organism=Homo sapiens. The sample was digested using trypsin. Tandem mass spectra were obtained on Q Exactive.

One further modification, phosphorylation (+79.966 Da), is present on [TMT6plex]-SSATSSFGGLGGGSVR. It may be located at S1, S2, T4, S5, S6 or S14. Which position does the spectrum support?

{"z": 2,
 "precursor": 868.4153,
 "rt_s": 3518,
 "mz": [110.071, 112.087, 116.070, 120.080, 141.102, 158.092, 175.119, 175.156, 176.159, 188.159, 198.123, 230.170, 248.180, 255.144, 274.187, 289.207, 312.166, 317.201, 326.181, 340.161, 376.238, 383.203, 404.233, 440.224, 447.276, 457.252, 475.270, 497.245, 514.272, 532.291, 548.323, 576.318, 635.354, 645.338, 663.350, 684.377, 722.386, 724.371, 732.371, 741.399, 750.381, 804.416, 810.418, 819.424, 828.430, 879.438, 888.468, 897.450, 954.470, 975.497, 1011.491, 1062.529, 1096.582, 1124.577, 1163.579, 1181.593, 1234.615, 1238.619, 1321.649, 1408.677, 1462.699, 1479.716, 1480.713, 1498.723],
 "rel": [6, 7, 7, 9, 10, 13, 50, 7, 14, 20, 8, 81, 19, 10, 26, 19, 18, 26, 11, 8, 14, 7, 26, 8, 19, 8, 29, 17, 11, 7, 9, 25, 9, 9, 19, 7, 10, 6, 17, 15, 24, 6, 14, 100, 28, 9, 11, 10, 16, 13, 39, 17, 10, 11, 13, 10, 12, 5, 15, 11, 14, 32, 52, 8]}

There is a fit between b6 at 750.381, b8 at 954.470 and b9 at 1011.491 and S14, and none between b6 at 750.381, b8 at 954.470 and b9 at 1011.491 and S6. Localization to S14 is in line with b5 at 663.350, b6 at 750.381 and b9 at 1011.491; localization to S5 is not. Agreement with b4 at 576.318, b6 at 750.381 and b9 at 1011.491 is found for S14 but not for T4. The modification is placed on S14, which gives [TMT6plex]-SSATSSFGGLGGGS[Phospho]VR.

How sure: 0.99
Assignments:
175.12 → y1
274.19 → y2
317.20 → b1
404.23 → b2
475.27 → b3
576.32 → b4
663.35 → b5
750.38 → b6
897.45 → b7
954.47 → b8
1011.49 → b9
1124.58 → b10
1181.59 → b11
1238.62 → b12
158.09 → y1-NH3
514.27 → y6-H3PO4
684.38 → y8-H3PO4
741.40 → y9-H3PO4
888.47 → y10-H3PO4
975.50 → y11-H3PO4
1062.53 → y12-H3PO4
1234.62 → y14-H3PO4
1321.65 → y15-H3PO4
645.34 → b5-H2O
732.37 → b6-H2O
879.44 → b7-H2O
1163.58 → b11-H2O
289.21 → a1
376.24 → a2
447.28 → a3
548.32 → a4
635.35 → a5
722.39 → a6
1096.58 → a10
819.42 → prec-H3PO4^2+
112.09 → immonium R-NH3
120.08 → immonium F
230.17 → whole tag